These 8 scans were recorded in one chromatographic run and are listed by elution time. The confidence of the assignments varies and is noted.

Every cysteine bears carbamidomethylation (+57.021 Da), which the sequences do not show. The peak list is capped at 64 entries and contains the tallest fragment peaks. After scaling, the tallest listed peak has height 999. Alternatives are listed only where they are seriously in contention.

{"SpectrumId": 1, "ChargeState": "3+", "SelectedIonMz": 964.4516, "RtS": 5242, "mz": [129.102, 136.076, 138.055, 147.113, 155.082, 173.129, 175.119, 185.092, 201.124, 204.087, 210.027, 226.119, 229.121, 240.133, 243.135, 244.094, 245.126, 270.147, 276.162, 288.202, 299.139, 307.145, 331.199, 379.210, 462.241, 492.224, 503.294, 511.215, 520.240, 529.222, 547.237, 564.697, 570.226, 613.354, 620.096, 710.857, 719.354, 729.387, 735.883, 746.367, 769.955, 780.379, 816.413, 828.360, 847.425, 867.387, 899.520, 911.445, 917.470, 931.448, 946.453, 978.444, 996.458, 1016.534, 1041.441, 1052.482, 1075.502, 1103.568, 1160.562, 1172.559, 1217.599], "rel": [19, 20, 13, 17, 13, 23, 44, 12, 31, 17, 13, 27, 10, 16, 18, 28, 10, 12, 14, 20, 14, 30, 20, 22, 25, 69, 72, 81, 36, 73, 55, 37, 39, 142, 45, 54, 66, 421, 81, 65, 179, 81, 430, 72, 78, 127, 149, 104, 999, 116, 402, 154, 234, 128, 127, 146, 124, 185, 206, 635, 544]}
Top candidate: ADGTTTPPTIQNEESMGGSVTSPENTIR at M+1 - 0.90
Matched intensity: 54% | Order taken from the database: A1-G3, T9-M16, P23-E24, N25-T26
Marked peaks: y1 at 175.119 | y2 at 288.202 | y4 at 503.294 | y6 at 729.387 | y7 at 816.413 | y8 at 917.470 | y9 at 1016.534 | y10 at 1103.568 | y12 at 1217.599 | y20++ at 1075.502 | y22++ at 1172.559 | b3 at 244.094 | b6 at 547.237 | b6-H2O at 529.222 | internal VT-CO at 173.129 | internal SP at 185.092 | internal VT at 201.124

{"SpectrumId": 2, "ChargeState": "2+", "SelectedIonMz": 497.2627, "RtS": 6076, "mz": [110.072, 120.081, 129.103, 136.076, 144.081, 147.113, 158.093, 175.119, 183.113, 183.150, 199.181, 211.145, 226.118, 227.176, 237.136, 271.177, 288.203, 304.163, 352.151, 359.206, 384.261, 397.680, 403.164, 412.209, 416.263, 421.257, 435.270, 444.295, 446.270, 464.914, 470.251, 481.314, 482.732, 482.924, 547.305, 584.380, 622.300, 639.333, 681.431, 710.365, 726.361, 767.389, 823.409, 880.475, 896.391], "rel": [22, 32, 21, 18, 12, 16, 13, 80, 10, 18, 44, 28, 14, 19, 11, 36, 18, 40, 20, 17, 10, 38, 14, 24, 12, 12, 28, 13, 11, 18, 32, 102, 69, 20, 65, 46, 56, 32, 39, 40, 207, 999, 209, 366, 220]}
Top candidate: AVPSW(diox)FVR - 0.90
Matched intensity: 21% | Order taken from the database: A1-V2, F6-V7
Marked peaks: y1 at 175.119 | y3 at 421.257 | y4 at 639.333 | y5 at 726.361 | y6 at 823.409 | y6++ at 412.209 | y1-NH3 at 158.093 | y4-NH3 at 622.300 | internal PSW(diox) at 403.164 | imm. F at 120.081

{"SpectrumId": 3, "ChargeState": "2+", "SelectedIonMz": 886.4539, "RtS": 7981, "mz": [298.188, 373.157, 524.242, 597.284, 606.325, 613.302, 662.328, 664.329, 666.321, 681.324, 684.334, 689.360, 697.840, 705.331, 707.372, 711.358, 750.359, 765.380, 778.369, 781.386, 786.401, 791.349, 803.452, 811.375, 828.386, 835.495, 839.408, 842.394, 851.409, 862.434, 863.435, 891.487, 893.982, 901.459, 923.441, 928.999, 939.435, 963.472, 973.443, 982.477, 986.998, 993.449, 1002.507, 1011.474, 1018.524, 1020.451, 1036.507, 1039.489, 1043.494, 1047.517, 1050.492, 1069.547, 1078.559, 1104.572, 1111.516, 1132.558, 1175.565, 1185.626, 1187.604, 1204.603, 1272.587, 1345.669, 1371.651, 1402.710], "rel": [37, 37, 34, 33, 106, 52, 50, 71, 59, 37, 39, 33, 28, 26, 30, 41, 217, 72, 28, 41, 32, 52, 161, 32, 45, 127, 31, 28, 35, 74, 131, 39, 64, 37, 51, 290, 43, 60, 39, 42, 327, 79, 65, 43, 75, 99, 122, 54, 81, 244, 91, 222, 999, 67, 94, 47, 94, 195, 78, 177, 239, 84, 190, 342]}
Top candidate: ALTIVTQYDVEAYQR at M+2 - 0.45 or ALFHPTGGTQGRRGCR at M+1 - 0.10
More than one peptide fits the precursor and some of the fragments.
Marked peaks, assuming the first: y5 at 666.321 | y6 at 765.380 | y8 at 1043.494 | y10 at 1272.587 | y11 at 1371.651 | b10 at 1104.572

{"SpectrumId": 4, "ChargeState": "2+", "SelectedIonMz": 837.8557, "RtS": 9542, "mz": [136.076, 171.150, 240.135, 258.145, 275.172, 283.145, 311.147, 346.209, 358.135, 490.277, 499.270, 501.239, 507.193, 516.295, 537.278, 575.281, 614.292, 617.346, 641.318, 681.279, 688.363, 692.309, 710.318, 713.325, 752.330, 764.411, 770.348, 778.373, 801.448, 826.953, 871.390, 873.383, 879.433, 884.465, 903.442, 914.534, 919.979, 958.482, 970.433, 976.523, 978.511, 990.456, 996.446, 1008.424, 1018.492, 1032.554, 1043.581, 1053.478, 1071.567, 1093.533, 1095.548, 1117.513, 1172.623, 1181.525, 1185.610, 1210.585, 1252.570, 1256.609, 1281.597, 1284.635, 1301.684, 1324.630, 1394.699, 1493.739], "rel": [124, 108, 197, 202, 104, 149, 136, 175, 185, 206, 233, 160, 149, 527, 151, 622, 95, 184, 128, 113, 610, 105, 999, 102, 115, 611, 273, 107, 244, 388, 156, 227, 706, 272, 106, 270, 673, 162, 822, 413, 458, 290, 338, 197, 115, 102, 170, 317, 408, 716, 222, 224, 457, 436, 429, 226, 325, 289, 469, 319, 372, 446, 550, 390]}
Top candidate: YFCSFPYPYMN(deam)GK - 0.45
Marked peaks: y6 at 710.318 | y7 at 873.383 | y8 at 970.433 | y9 at 1117.513 | a2 at 283.145 | imm. Y at 136.076

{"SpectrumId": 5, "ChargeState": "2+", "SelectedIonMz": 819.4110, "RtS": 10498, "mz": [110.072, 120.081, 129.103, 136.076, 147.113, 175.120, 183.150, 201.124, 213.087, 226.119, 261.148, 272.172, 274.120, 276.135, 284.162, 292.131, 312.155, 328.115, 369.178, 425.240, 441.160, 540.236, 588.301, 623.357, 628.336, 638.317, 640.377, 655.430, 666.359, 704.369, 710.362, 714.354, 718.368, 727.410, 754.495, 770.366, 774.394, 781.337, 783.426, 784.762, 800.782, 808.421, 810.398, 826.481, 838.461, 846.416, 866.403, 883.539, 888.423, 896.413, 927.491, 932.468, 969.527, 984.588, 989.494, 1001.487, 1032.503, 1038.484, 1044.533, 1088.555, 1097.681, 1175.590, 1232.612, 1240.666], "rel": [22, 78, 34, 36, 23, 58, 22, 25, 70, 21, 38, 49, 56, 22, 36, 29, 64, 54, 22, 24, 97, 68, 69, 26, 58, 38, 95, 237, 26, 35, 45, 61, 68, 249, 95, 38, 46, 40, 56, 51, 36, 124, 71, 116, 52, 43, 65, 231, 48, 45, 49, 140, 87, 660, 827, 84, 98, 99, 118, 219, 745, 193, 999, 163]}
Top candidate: GSFLGSVGDVETEALR at M+1 - 0.99
Matched intensity: 37% | Order taken from the database: G1-F3, D9-V10, E11-L15
Marked peaks: y1 at 175.120 | y6 at 718.368 | y8 at 932.468 | y9 at 989.494 | y10 at 1088.555 | y11 at 1175.590 | y11++ at 588.301 | y12 at 1232.612 | b3 at 292.131 | b3-H2O at 274.120 | prec-NH3++ at 810.398 | imm. F at 120.081

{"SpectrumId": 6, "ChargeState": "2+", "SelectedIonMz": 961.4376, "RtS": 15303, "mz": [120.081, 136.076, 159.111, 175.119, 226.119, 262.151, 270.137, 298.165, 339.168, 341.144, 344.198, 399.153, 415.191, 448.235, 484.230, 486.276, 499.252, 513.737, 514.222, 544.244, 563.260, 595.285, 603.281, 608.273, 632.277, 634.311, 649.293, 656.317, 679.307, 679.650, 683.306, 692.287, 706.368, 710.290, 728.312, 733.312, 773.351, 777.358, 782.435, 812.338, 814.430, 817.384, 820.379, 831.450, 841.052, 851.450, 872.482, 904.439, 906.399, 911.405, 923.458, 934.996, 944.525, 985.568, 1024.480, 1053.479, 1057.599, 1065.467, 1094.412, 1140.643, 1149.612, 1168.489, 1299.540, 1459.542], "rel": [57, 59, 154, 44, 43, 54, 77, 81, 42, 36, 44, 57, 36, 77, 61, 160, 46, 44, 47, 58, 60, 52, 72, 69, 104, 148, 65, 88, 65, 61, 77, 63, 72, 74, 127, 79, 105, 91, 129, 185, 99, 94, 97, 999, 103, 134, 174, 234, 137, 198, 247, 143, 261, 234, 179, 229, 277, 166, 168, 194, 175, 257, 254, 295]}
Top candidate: FTIVCMDEFVDDCLR at M+2 - 0.90
Matched intensity: 18% | Order taken from the database: F1-V4, E8-F9, V10-D11, C13-L14
Marked peaks: y1 at 175.119 | y3 at 448.235 | y4 at 563.260 | y6 at 777.358 | y8 at 1053.479 | y9 at 1168.489 | y10 at 1299.540 | y11 at 1459.542 | y7-H2O at 906.399 | b3-H2O at 344.198 | imm. F at 120.081

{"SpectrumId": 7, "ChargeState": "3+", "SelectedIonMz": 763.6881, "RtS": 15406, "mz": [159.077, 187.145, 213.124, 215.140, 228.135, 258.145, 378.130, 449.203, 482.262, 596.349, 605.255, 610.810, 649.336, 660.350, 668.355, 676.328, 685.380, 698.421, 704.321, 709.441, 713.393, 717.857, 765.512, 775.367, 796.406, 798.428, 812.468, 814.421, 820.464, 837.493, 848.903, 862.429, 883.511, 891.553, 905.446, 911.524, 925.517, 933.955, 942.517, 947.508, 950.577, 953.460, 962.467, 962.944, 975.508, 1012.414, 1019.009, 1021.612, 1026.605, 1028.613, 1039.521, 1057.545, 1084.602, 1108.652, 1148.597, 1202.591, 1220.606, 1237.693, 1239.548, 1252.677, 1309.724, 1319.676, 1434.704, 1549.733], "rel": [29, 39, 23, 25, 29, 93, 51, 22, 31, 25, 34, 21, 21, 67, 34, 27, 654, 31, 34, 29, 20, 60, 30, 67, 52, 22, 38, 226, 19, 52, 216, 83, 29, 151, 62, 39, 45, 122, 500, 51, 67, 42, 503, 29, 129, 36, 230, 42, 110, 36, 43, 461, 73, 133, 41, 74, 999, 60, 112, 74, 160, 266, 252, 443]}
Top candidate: not identified

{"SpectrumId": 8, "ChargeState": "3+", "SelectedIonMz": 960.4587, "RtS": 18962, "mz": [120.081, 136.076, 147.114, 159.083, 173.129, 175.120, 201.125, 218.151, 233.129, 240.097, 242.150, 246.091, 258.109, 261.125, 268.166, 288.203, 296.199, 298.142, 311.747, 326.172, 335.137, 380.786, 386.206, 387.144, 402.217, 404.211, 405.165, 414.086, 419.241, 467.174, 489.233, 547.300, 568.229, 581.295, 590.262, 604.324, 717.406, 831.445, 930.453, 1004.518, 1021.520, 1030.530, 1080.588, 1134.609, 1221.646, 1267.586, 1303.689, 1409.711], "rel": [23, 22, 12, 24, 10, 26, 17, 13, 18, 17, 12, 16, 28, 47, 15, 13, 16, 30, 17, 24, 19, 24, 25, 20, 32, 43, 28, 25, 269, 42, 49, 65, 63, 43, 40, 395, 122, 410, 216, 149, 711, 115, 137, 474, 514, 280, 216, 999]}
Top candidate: TTSDYMQSAADSLVSTSLW(kyn)NIGQPFR - 0.40
Marked peaks: y1 at 175.120 | y3 at 419.241 | y4 at 547.300 | y5 at 604.324 | y6 at 717.406 | y7 at 831.445 | y8 at 1021.520 | y9 at 1134.609 | y10 at 1221.646 | y12 at 1409.711 | b4 at 405.165 | b5 at 568.229 | y3-NH3 at 402.217 | b4-H2O at 387.144 | internal SL-CO at 173.129 | internal SL at 201.125 | internal AAD at 258.109 | imm. F at 120.081 | imm. Y at 136.076

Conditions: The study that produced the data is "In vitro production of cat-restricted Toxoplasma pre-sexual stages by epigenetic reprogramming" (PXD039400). Species listed for the study: Homo sapiens and Toxoplasma gondii RH. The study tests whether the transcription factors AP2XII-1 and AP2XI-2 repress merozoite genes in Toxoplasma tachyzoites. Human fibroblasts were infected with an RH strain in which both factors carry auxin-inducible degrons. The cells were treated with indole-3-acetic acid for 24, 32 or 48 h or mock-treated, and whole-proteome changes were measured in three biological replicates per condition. The sample: strain: RH AP2XII-1 mAID / AP2XI-2 mAID; material: infected human foreskin fibroblast cells; genotype: AP2XII-1 and AP2XI-2 conditional double knockdown (auxin-inducible degron); treatment: indole-3-acetic acid (AP2 depletion); time: 48 h; medium: DMEM with 10% fetal bovine serum. The peptides come from proteins digested with trypsin. The instrument was Q Exactive HF.